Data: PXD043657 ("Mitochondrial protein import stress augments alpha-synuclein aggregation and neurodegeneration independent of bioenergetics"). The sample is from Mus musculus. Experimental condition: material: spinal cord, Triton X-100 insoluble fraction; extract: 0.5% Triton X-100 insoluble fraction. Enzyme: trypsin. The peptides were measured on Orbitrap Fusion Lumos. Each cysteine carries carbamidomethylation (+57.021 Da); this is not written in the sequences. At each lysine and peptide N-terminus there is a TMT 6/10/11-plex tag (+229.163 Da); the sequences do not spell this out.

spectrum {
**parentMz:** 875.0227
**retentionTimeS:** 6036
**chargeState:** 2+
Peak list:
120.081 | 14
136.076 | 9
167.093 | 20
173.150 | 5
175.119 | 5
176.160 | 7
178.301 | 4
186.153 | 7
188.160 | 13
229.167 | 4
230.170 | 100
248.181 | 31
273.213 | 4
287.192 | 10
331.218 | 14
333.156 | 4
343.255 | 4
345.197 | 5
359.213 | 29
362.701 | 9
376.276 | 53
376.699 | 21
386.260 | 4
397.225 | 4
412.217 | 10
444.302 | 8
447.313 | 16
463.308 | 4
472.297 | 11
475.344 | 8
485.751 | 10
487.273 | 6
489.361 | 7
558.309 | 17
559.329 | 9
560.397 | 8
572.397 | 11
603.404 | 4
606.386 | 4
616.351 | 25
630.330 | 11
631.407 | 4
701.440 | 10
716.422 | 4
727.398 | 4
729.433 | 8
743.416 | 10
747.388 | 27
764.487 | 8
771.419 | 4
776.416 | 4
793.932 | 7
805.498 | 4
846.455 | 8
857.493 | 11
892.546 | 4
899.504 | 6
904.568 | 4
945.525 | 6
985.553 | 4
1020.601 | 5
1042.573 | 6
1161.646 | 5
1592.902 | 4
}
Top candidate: ELSGIQQGFLAK (confident, 99%)
Mods: only the fixed ones | Mass error: +4.0 ppm | Backbone bonds with an ion: 11 of 11 | Order not shown by the fragments: none
Explained peaks:
120.081,Imm-F
230.170,intact tag
331.218,a1
333.156,int QGF
359.213,b1
376.276,y1
444.302,a2
447.313,y2
472.297,b2
559.329,b3
560.397,y3
616.351,b4
701.440,a5
729.433,b5
764.487,y5
857.493,b6
892.546,y6
985.553,b7
1020.601,y7
1042.573,b8
Likely also present: GPFTDVVTTNLK, 2+, precursor 875.51. Ions: y2 489.361, y3 603.404, b5 747.388, y5 805.498, b6 846.455, y6 904.568, b7 945.525